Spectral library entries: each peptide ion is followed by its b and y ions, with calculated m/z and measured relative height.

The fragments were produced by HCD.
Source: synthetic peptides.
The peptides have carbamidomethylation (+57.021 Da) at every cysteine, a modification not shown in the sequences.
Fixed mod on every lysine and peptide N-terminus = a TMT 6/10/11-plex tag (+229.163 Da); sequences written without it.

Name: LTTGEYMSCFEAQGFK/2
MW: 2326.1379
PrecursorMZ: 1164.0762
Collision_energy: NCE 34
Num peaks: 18
343.254 83 b1
376.276 91 y1
444.302 43 b2
523.344 18 y2
545.350 25 b3
580.366 100 y3
602.371 10 b4
708.424 35 y4
731.414 63 b5
779.461 46 y5
894.477 38 b6
908.504 19 y6
1025.517 27 b7
1055.572 13 y7
1112.550 12 b8
1272.580 9 b9
1302.635 17 y9
1548.691 12 b11

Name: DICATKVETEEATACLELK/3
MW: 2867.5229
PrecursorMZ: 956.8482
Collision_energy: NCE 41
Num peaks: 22
345.197 95 b1
376.276 100 y1
458.281 24 b2
489.360 57 y2
574.331 37 b6^2
618.312 23 b3
618.402 29 y3
623.865 10 b7^2
688.386 37 b8^2
689.349 21 b4
731.486 15 y4
738.910 16 b9^2
790.397 23 b5
803.432 28 b10^2
867.953 36 b11^2
891.517 20 y5
903.471 21 b12^2
953.995 9 b13^2
962.554 17 y6
989.514 8 b14^2
1063.602 7 y7
1147.655 8 b6

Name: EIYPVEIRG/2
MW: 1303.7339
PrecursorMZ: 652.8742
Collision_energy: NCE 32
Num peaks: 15
232.140 5 y2
345.224 91 y3
359.213 41 b1
472.297 36 b2
474.267 2 y4
573.336 1 y5
615.358 32 b8^2
635.360 83 b3
670.388 40 y6
732.413 7 b4
831.481 34 b5
833.452 36 y7
946.536 43 y8
960.524 100 b6
1073.608 10 b7